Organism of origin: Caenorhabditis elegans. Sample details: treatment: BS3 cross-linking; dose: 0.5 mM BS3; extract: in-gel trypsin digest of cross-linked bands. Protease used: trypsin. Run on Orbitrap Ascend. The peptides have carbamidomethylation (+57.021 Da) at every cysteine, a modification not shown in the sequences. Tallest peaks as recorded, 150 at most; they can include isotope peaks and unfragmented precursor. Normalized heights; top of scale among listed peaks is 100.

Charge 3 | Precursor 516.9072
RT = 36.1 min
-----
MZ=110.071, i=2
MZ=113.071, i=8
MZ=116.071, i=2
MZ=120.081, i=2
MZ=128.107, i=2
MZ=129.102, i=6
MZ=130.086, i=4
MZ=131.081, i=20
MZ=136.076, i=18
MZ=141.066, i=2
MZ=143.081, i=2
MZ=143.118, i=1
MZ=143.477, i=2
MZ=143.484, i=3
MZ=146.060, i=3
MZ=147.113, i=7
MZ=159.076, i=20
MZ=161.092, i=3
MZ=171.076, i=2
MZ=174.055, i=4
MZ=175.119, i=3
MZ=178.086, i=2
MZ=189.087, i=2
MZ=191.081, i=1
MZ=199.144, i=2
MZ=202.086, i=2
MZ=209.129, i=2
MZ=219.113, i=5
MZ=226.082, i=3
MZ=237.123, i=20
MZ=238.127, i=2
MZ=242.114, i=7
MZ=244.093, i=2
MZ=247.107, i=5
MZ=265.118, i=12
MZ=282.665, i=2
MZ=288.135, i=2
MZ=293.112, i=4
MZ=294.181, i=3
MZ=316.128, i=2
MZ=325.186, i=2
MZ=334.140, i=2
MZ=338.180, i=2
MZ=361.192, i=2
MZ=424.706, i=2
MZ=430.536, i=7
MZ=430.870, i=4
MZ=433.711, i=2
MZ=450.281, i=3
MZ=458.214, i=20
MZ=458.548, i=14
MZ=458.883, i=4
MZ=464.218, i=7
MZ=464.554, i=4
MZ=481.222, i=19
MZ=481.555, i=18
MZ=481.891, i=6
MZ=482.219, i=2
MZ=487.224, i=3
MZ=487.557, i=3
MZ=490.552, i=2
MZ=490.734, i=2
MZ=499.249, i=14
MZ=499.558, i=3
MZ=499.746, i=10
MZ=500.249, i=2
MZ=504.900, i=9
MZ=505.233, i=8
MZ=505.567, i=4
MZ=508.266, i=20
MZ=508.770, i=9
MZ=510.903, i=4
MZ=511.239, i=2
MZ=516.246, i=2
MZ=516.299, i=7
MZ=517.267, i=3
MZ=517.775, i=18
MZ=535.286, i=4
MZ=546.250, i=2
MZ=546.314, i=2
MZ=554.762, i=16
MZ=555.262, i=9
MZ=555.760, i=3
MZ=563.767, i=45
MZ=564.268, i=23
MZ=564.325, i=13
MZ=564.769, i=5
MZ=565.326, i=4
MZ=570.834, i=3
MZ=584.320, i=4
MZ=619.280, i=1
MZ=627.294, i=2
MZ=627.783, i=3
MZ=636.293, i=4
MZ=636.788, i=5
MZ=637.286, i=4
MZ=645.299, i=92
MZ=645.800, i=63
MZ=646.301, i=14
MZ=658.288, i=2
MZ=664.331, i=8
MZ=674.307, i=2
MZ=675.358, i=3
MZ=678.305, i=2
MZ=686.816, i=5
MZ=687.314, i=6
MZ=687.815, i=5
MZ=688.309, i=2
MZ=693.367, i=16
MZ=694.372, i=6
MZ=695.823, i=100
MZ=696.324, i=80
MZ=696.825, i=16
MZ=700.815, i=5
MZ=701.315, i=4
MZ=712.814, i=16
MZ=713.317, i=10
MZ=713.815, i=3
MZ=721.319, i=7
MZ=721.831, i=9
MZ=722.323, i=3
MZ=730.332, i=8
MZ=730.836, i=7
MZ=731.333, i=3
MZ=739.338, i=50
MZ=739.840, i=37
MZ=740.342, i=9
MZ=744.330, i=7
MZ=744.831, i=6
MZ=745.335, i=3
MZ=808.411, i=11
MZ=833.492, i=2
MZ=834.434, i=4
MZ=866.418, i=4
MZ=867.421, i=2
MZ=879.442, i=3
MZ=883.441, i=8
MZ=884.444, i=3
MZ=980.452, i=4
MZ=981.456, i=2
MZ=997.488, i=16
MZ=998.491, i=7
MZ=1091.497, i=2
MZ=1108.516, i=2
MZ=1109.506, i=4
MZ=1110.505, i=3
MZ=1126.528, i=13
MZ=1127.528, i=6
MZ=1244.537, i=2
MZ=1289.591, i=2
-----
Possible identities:
  ASTYENW(kyn)ENRFK (90%)
Modifications: oxidation to kynurenine on W7
Elemental formula: C68H97N19O23
Theoretical neutral mass: 1547.7005 Da
Precursor error: -0.5 ppm
Matched intensity: 72%
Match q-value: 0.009
Protein's organism: Caenorhabditis elegans
Residues whose order the peaks leave open: none
Fragment assignments:
120.081 → immonium F
129.102 → y1-H2O
130.086 → y1-NH3
131.081 → a2
136.076 → immonium Y
141.066 → b2-H2O
147.113 → y1
159.076 → b2
161.092 → int(ST-CO)
171.076 → int(ST-H2O)
189.087 → int(ST)
226.082 → int(EN-H2O)
237.123 → int(TY-CO)
238.127 → int(TY-CO)+i
242.114 → b3-H2O
244.093 → int(EN)
247.107 → int(TY-H2O)
265.118 → int(TY)
282.665 → y4^2
293.112 → int(YE)
294.181 → y2
338.180 → y5-H2O^2
430.536 → y9^3
430.870 → y9^3+i
433.711 → y6-NH3^2
450.281 → y3
464.218 → y10^3
464.554 → y10^3+i
490.734 → y7-NH3^2
499.249 → y7^2
499.746 → y7^2+i
500.249 → y7^2+2i
510.903 → parent-H2O^3
511.239 → parent-H2O^3+i
546.314 → y4-H2O
554.762 → y8-H2O^2
555.262 → y8-H2O^2+i
555.760 → y8-H2O^2+2i
563.767 → y8^2
564.268 → y8^2+i
564.325 → y4
564.769 → y8^2+2i
565.326 → y4+i
636.293 → y9-H2O^2
636.788 → y9-NH3^2
637.286 → y9-NH3^2+i
645.299 → y9^2
645.800 → y9^2+i
646.301 → y9^2+2i
675.358 → y5-H2O
686.816 → y10-H2O^2
687.314 → y10-NH3^2
687.815 → y10-NH3^2+i
693.367 → y5
694.372 → y5+i
695.823 → y10^2
696.324 → y10^2+i
696.825 → y10^2+2i
730.332 → y11-H2O^2
730.836 → y11-H2O^2+i
731.333 → y11-H2O^2+2i
739.338 → y11^2
739.840 → y11^2+i
740.342 → y11^2+2i
866.418 → y6-NH3
867.421 → y6-NH3+i
883.441 → y6
884.444 → y6+i
980.452 → y7-NH3
981.456 → y7-NH3+i
997.488 → y7
998.491 → y7+i
1108.516 → y8-H2O
1109.506 → y8-NH3
1110.505 → y8-NH3+i
1126.528 → y8
1127.528 → y8+i
1289.591 → y9